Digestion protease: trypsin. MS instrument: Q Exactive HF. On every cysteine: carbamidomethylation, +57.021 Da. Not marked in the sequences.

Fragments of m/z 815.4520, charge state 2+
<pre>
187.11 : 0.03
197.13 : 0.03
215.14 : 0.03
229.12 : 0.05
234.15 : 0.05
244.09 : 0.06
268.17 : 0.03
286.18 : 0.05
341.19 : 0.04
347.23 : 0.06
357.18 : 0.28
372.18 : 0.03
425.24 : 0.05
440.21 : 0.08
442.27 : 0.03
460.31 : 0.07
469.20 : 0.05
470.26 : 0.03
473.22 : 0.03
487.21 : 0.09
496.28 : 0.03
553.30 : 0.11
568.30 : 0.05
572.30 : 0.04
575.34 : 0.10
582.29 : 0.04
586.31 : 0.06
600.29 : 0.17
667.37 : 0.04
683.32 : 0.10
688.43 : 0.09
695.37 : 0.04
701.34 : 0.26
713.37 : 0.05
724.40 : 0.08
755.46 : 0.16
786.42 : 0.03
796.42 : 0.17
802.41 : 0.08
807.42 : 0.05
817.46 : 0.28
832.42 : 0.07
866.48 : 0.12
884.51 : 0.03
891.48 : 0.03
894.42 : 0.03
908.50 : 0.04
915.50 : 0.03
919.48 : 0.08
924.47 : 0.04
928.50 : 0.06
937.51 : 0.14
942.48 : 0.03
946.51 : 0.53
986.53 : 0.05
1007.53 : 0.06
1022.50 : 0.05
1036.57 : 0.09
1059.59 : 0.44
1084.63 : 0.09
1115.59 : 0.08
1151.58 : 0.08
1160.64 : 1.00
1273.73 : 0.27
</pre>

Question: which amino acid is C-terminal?
Lysine (K)

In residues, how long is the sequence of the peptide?
Peptide length = 14 residues.

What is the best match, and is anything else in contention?
IDQITIEELDIISK
How sure: secure, 99%
Could also be: none in contention

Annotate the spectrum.
197.13: IT-H2O internal; 215.14: IT internal; 229.12: b2; 234.15: y2; 244.09: DQ internal; 347.23: y3; 357.18: b3; 372.18: IEE internal; 442.27: a4; 460.31: y4; 470.26: b4; 473.22: TIEE internal; 487.21: EELD internal; 553.30: b5-H2O; 575.34: y5; 667.37: b6-NH3; 688.43: y6; 924.47: b8-H2O; 928.50: y8-H2O; 942.48: b8; 946.51: y8; 1059.59: y9; 1160.64: y10; 1273.73: y11

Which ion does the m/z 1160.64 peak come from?
The m/z 1160.64 peak is y10, meaning the last 10 residues (TIEELDIISK), charge 1+.